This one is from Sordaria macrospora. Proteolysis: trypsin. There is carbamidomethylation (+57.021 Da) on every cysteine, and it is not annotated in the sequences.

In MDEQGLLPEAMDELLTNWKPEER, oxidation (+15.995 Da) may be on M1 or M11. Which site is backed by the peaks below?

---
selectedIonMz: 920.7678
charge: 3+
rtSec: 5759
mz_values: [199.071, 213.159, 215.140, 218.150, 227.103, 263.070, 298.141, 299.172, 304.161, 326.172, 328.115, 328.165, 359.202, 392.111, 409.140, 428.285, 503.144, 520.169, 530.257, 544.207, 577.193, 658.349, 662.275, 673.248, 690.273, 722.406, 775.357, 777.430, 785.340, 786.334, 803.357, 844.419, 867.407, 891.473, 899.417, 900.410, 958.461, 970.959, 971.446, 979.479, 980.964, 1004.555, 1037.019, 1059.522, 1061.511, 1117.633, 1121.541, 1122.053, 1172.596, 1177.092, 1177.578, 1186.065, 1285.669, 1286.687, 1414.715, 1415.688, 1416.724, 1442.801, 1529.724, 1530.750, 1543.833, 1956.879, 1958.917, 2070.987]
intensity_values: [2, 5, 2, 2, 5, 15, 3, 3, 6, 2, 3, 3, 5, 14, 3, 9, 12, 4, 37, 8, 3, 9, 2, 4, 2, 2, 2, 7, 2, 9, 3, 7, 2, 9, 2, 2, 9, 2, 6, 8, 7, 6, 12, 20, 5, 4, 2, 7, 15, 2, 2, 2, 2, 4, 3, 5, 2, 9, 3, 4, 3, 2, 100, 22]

With the modification on M1 there is a fit to b2 at 263.070, b3 at 392.111 and y17 at 2070.987; with it on M11 there is not. The modification resides on M1; written in full, M[+15.9949]DEQGLLPEAMDELLTNWKPEER.

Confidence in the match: 0.99
Annotated peaks: y4 = 530.26, y17 = 2070.99, y8 = 1059.52, y9 = 1172.60, b2 = 263.07, b3 = 392.11, b4-NH3 = 503.14, b7-NH3 = 786.33, y7 = 958.46, y5 = 658.35, internal PEAMD = 544.21, y16++ = 979.48, y6 = 844.42, y2 = 304.16, internal PE = 227.10, b4 = 520.17, b6-NH3 = 673.25, internal QGL = 299.17, b3-CH4SO = 328.12, b5 = 577.19, y11 = 1414.72, internal PEA = 298.14, b7 = 803.36, y10 = 1285.67, b7-H2O = 785.34, a6 = 662.28, a7 = 775.36, b6 = 690.27, b8 = 900.41, internal LT = 215.14, b2-CH4SO = 199.07, y16-NH3++ = 970.96